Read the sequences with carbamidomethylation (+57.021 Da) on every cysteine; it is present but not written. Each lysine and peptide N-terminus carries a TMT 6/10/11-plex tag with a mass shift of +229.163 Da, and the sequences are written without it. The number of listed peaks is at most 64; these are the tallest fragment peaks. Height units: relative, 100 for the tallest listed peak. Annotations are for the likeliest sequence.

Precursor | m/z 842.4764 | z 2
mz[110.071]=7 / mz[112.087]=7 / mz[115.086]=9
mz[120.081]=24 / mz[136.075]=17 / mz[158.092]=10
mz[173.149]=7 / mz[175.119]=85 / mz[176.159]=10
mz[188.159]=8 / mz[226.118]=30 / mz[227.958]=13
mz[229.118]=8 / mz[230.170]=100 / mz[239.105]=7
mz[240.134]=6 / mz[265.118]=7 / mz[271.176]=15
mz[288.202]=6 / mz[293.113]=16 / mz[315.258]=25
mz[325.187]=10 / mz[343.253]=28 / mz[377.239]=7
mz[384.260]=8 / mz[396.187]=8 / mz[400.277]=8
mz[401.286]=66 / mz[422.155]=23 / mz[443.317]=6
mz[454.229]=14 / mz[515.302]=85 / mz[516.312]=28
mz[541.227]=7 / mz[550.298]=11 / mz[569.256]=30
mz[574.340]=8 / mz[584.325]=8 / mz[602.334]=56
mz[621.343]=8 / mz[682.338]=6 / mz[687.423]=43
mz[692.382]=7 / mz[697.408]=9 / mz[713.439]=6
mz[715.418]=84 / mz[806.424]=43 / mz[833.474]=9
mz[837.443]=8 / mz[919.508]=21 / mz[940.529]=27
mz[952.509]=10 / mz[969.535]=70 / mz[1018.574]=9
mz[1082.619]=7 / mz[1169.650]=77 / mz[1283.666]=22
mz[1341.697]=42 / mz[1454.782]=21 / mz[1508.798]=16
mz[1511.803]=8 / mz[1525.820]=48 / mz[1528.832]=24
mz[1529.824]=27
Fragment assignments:
175.119	y1
288.202	y2
401.286	y3
516.312	y4
969.535	y8
1082.619	y9
1169.650	y10
1341.697	y12
343.253	b1
400.277	b2
515.302	b3
602.334	b4
715.418	b5
940.529	b7
1283.666	b10
158.092	y1-NH3
271.176	y2-NH3
384.260	y3-NH3
952.509	y8-NH3
584.325	b4-H2O
697.408	b5-H2O
315.258	a1
574.340	a4
687.423	a5
833.474	precursor-H2O++
226.118	internal PQ
229.118	internal VE
325.187	internal PQV
454.229	internal PQVE
569.256	internal PQVED
682.338	internal PQVEDL
112.087	imm(R-NH3)
230.170	intact tag
Candidates, best first: {"LGDSIPQVEDLLR": "99%"}
Modifications: only the fixed ones
Calculated monoisotopic mass: 1682.9406 Da
Share of listed intensity explained: 70%
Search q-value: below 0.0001
Source protein: Karst, isoform E (kst, A8JNJ6)
Protein's organism: Drosophila melanogaster
Order not fixed by the main ion series: P6-Q7, V8-E9

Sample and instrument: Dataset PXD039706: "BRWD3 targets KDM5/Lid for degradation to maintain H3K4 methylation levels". Species of origin: Drosophila melanogaster. Conditions of this sample: material: embryos; time: 18-24 h after egg laying; extract: anti-HA immunoprecipitation; mixed conditions: BRWD3-HA IP and Oregon-R control IP, 3 replicates each. Proteolytic enzyme: trypsin. Which instrument and fragmentation? Orbitrap Fusion and HCD.